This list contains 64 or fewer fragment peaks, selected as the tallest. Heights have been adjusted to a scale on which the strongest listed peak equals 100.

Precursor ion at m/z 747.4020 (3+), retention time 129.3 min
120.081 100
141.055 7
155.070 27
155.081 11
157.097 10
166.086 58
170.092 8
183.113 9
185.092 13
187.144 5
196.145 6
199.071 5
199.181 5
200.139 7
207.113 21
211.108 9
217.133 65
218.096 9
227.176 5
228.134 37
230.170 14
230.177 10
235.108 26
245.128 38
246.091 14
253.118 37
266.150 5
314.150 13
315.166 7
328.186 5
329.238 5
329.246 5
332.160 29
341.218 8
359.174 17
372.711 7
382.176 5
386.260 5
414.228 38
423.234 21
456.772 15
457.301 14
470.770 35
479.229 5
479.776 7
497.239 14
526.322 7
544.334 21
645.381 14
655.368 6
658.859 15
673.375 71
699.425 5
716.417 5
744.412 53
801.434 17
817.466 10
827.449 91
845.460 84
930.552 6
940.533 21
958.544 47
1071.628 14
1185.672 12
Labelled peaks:
166.086 → y1 +F
253.118 → y2 +S
497.239 → y4 +PF
329.238 → b1 +(tmt)-V
386.260 → b2 +G
457.301 → b3 +A
544.334 → b4 +S
673.375 → b5 +E
744.412 → b6 +A
845.460 → b7 +T
958.544 → b8 +L
1071.628 → b9 +L
1185.672 → b10 +N
235.108 → y2-H2O
382.176 → y3-H2O
479.229 → y4-H2O
526.322 → b4-H2O
655.368 → b5-H2O
827.449 → b7-H2O
940.533 → b8-H2O
645.381 → a5
716.417 → a6
817.466 → a7
930.552 → a8
157.097 → internal SP-CO
185.092 → internal SP
199.181 → internal LL-CO
200.139 → internal LN-CO
217.133 → internal PF-CO
218.096 → internal NM-CO
227.176 → internal LL
228.134 → internal LN
245.128 → internal PF
246.091 → internal NM
314.150 → internal SPF-H2O
315.166 → internal NIS
332.160 → internal SPF
341.218 → internal LLN
359.174 → internal LNM
120.081 → F immonium
230.170 → whole tag
Candidates:
* (tmt)-VGASEATLLNMLNISPFSF [firm]
Theoretical neutral mass: 2239.1761 Da
Mass error: +3.6 ppm
Explained intensity: 78%
Neutral mass: 2239.184 Da
Specificity: one end was not made by the enzyme
Order not fixed by the main ion series: M11-S15, P16-F17

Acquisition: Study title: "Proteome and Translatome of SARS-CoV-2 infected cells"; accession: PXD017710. The sample is from Homo sapiens. Sample details: run type: fraction series; material: cells; fraction: 8. Protease for the digest: trypsin. Run on Q Exactive HF, fragmented with HCD.